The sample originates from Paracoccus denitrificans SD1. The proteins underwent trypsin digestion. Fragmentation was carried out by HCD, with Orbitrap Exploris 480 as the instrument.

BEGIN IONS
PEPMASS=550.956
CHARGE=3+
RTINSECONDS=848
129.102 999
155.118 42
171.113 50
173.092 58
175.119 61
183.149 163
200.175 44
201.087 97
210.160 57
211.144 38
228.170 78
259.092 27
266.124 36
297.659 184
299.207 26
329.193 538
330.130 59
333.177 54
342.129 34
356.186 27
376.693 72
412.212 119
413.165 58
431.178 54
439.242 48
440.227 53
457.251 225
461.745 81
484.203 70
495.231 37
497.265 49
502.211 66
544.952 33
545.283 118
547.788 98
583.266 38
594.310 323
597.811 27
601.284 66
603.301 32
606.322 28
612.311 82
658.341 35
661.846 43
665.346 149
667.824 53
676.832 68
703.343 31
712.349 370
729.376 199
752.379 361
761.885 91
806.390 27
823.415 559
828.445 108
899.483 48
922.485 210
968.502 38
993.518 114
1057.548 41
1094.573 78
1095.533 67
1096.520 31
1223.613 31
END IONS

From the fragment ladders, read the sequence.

At charge 3+, a precursor m/z of 550.956 gives a neutral mass of 1649.846 Da.

y ladder, read from the C-terminal end, beginning with water plus a proton (19.018):
y1 175.119: +156.101 = R
y3 329.193: +154.074 = possibly G + P (order not shown)
y4 457.251: +128.058 = Q
y5 594.310: +137.059 = H
y6 665.346: +71.036 = A
y7 752.379: +87.033 = S
y8 823.415: +71.036 = A
y9 922.485: +99.070 = V
y10 993.518: +71.033 = A
y11 1094.573: +101.055 = T
y12 1223.613: +129.040 = E
The gap from the last y ion to the whole peptide (MH+) is 427.24, which corresponds to unidentified residues

Reading the b ions from the N-terminus, with a proton (1.007) as the start:
b2 228.170: +227.163 = possibly K + V (order not shown)
b3 299.207: +71.037 = A
b ion 658.341: +359.134 = unidentified residues
b ion 729.376: +71.035 = A
b ion 828.445: +99.069 = V
b ion 899.483: +71.038 = A
b ion 1057.548: +158.065 = possibly A + S, or G + T (order not shown)

The complement of y 1223.613 lies 129.04 from b 299.207: E

Combined: (227.163 Da)AEETAVASAHQ(154.074 Da)R. These steps give only the mass of each gap.

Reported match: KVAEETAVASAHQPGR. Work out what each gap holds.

Gap 227.163 -> KV (227.163)
Gap 154.074 -> PG (154.074)
Calculated mass 1649.849 Da; observed 1649.846 Da.

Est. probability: 0.99
Ion assignments:
* 171.113 = internal VA
* 173.092 = internal TA
* 175.119 = y(1)
* 200.175 = a(2)
* 201.087 = internal AE
* 210.160 = b(2)-H2O
* 211.144 = b(2)-NH3
* 228.170 = b(2)
* 259.092 = internal EE
* 266.124 = internal HQ
* 297.659 = y(5)^2
* 299.207 = b(3)
* 329.193 = y(3)
* 330.130 = internal AEE
* 333.177 = y(6)^2
* 356.186 = b(7)-H2O^2
* 376.693 = y(7)^2
* 412.212 = y(8)^2
* 431.178 = internal AEET
* 439.242 = y(4)-H2O
* 440.227 = y(4)-NH3
* 457.251 = y(4)
* 461.745 = y(9)^2
* 497.265 = y(10)^2
* 544.952 = p-H2O^3
* 545.283 = p-NH3^3
* 547.788 = y(11)^2
* 594.310 = y(5)
* 597.811 = b(12)^2
* 603.301 = y(12)-H2O^2
* 612.311 = y(12)^2
* 658.341 = b(6)
* 665.346 = y(6)
* 667.824 = y(13)-H2O^2
* 676.832 = y(13)^2
* 703.343 = y(14)-H2O^2
* 712.349 = y(14)^2
* 729.376 = b(7)
* 752.379 = y(7)
* 761.885 = y(15)^2
* 806.390 = y(8)-NH3
* 823.415 = y(8)
* 828.445 = b(8)
* 899.483 = b(9)
* 922.485 = y(9)
* 968.502 = b(10)-H2O
* 993.518 = y(10)
* 1057.548 = b(11)
* 1094.573 = y(11)
* 1223.613 = y(12)